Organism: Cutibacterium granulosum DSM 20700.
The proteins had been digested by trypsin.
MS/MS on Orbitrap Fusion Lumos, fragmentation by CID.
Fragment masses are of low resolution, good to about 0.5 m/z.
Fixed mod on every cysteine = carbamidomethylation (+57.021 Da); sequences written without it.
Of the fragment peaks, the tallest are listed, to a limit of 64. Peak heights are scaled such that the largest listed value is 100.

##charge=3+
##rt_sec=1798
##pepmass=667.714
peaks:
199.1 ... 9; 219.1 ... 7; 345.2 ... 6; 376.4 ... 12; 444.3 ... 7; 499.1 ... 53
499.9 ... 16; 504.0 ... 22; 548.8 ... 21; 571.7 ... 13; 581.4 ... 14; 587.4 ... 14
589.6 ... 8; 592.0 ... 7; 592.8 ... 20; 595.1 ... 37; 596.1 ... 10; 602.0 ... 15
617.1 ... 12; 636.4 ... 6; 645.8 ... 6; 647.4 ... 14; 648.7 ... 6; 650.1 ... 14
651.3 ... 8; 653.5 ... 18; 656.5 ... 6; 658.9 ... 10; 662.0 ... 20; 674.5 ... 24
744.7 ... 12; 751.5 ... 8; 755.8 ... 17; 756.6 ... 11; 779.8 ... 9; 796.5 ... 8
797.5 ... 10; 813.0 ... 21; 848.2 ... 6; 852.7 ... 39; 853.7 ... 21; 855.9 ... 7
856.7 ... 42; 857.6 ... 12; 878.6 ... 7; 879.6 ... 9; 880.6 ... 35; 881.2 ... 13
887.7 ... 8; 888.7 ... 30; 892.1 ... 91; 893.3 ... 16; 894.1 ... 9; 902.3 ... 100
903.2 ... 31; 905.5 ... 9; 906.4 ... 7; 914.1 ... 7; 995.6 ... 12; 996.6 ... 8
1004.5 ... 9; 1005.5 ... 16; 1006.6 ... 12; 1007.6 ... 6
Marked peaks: 345.2: y3 +AVR; 444.3: y4 +V; 581.4: y5 +H; 796.5: y7 +SQ; 504.0: y9++ +PL; 744.7: y13++; 852.7: y15++ +SE; 902.3: y16++ +V; 199.1: b2 +VV; 995.6: b9; 779.8: b14++; 914.1: b17++ +VAV; 878.6: b8-H2O; 602.0: y11++ or y16+++; 662.0: prec-H2O+++; 996.6: b9 isotope
What it could be: {"VVVSEERPVPLSQHVAVR": "secure, 99%"}
Modified residues: none | Elemental formula: C88H149N27O26 | Intensity explained: 27% | Bond coverage: 9 of 17 | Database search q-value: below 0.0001 | From protein: RNA helicase (L860_03415, A0A9X5LU99) | Species: Cutibacterium granulosum